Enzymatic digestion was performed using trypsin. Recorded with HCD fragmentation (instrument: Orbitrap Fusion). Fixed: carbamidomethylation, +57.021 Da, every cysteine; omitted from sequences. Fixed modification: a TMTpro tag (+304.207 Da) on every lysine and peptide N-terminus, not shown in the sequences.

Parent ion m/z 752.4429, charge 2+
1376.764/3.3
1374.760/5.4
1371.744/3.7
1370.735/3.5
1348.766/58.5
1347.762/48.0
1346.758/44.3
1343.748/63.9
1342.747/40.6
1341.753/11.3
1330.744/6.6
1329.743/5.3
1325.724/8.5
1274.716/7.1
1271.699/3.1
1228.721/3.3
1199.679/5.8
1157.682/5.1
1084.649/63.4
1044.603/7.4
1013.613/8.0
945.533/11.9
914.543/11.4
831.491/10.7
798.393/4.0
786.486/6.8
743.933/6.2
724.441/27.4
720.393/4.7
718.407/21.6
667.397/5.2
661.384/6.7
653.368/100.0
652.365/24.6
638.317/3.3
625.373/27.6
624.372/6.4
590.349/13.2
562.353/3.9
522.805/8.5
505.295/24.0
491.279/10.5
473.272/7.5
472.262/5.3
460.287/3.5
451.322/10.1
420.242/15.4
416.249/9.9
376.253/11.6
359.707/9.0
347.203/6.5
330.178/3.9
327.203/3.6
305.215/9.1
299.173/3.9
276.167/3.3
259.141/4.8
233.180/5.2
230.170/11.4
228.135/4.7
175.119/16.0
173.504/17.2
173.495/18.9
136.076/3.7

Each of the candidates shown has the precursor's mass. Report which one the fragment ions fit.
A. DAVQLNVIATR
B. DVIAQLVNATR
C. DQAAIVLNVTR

Answer: A

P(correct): 99%
Peak assignments: y(1) (175.119), y(2) (276.167), y(3) (347.203), y(4) (460.287), y(7) (786.486), y(8) (914.543), y(9) (1013.613), y(10) (1084.649), b(1) (420.242), b(2) (491.279), b(3) (590.349), b(4) (718.407), b(5) (831.491), b(6) (945.533), b(7) (1044.603), b(8) (1157.682), b(9) (1228.721), y(2)-NH3 (259.141), y(3)-NH3 (330.178), b(2)-H2O (473.272), a(3) (562.353), prec-NH3++ (743.933), int AVQ (299.173), int LNV (327.203), tag ion (305.215)